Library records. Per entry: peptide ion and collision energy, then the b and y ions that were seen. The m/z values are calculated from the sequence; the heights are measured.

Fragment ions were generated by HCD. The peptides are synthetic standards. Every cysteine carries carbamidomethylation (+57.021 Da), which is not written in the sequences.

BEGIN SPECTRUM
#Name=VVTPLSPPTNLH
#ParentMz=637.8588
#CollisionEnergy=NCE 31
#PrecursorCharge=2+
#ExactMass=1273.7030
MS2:
156.077;100 y1
199.144;47 b2
269.161;12 y2
300.192;21 b3
339.682;10 y6^2
383.204;7 y3
488.267;36 y9^2
538.790;22 y10^2
581.304;9 y5
678.357;91 y6
765.389;43 y7
878.473;11 y8
975.526;40 y9
1076.573;8 y10
END SPECTRUM

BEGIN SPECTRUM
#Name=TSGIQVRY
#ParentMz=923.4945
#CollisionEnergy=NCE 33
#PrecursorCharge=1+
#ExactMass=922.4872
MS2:
189.087;14 b2
246.108;62 b3
338.182;38 y2
359.193;75 b4
437.251;28 y3
487.251;91 b5
565.309;22 y4
586.320;44 b6
735.415;22 y6
742.421;100 b7
822.447;21 y7
END SPECTRUM

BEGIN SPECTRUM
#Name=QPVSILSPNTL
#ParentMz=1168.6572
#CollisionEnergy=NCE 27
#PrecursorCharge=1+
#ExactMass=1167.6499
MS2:
325.187;15 b3
412.219;13 b4
444.245;100 y4
525.303;36 b5
531.277;69 y5
638.387;57 b6
644.361;22 y6
725.419;73 b7
844.477;17 y8
1037.563;11 b10
END SPECTRUM

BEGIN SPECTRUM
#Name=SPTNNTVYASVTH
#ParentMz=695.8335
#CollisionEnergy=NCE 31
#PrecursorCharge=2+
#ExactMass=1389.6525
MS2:
156.077;88 y1
185.092;51 b2
257.124;100 y2
286.140;18 b3
356.193;15 y3
400.183;8 b4
443.225;32 y4
514.262;42 y5
652.318;40 y12^2
677.325;97 y6
776.394;51 y7
877.441;54 y8
991.484;23 y9
1105.527;26 y10
1206.575;28 y11
END SPECTRUM

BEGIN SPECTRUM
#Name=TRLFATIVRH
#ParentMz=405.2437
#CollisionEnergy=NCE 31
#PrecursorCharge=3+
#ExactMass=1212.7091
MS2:
156.077;89 y1
206.127;5 y3^2
258.156;11 b2
262.669;11 y4^2
295.176;2 b5^2
312.178;14 y2
313.193;11 y5^2
345.700;2 b6^2
371.240;20 b3
411.246;100 y3
518.309;42 b4
524.330;44 y4
529.827;8 b9^2
589.346;46 b5
625.378;29 y5
690.393;29 b6
696.415;6 y6
803.477;3 b7
END SPECTRUM

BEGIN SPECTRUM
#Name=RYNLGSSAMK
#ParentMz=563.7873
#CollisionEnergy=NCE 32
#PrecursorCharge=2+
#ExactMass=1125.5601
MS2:
147.113;83 y1
278.153;52 y2
302.664;12 b5^2
320.172;2 b2
346.180;2 b6^2
349.190;11 y3
389.696;1 b7^2
425.214;3 b8^2
434.215;6 b3
436.222;7 y4
523.254;3 y5
547.299;8 b4
580.276;6 y6
604.320;11 b5
691.352;12 b6
693.360;3 y7
778.384;32 b7
807.403;2 y8
849.421;100 b8
970.466;6 y9
980.462;53 b9
END SPECTRUM

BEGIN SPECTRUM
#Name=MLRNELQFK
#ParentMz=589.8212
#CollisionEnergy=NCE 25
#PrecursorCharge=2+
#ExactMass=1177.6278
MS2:
147.113;39 y1
245.132;4 b2
294.181;73 y2
379.205;3 b6^2
401.233;6 b3
422.240;12 y3
443.234;23 b7^2
467.759;3 y7^2
515.276;2 b4
516.768;8 b8^2
524.301;5 y8^2
535.324;17 y4
644.318;28 b5
664.366;2 y5
757.403;38 b6
778.409;4 y6
885.461;100 b7
934.510;4 y7
1032.530;49 b8
END SPECTRUM

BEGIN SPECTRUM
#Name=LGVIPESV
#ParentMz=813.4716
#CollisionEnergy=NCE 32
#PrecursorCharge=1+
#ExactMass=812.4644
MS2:
118.086;1 y1
171.113;3 b2
205.118;5 y2
270.181;43 b3
334.161;4 y3
383.265;4 b4
431.214;100 y4
544.298;7 y5
END SPECTRUM

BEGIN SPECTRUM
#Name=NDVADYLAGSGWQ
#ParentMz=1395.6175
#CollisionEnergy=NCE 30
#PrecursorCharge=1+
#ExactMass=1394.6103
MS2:
230.077;56 b2
329.146;100 b3
333.156;32 y2
400.183;30 b4
515.210;62 b5
678.273;63 b6
718.352;42 y7
791.357;47 b7
862.394;34 b8
END SPECTRUM